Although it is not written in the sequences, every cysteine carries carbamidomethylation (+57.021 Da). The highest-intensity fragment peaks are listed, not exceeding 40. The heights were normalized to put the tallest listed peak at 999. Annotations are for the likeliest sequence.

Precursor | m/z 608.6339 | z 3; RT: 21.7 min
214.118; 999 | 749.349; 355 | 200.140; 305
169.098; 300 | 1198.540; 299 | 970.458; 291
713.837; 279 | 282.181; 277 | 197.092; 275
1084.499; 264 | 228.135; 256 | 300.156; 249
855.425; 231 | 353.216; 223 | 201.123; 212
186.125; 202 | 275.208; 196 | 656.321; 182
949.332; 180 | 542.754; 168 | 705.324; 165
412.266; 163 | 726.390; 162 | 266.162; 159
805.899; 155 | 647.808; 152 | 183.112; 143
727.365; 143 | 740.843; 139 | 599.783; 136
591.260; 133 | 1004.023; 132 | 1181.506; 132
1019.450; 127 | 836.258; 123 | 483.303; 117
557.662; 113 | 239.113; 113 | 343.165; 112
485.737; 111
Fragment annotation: {"y2": 275.21, "y3": 412.27, "y4": 483.30, "y6": 726.39, "y7": 855.43, "y8": 970.46, "y8++": 485.74, "y9": 1084.50, "y9++": 542.75, "y10": 1198.54, "y10++": 599.78, "y11++": 656.32, "y12++": 713.84, "y13++": 749.35, "y14++": 805.90, "b2": 214.12, "y10-NH3": 1181.51, "y10-NH3++": 591.26, "y11-NH3++": 647.81, "y12-NH3++": 705.32, "y13-NH3++": 740.84, "b2-NH3": 197.09, "a2": 186.13, "int NL-CO": 200.14, "int NL": 228.14, "int HK": 266.16, "int LAD": 300.16}
Shortlist: {"VNLADLNNDEDQAHKK": "99%"}
Modifications: none
Precursor error: -0.6 ppm
Intensity explained: 74%
Bond coverage: 12 of 15
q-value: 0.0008

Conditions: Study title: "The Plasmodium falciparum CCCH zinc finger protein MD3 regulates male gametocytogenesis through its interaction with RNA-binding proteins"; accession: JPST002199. Experimental condition: organism: Plasmodium falciparum. Digestion was done with trypsin. The technique used to fragment the peptides was HCD.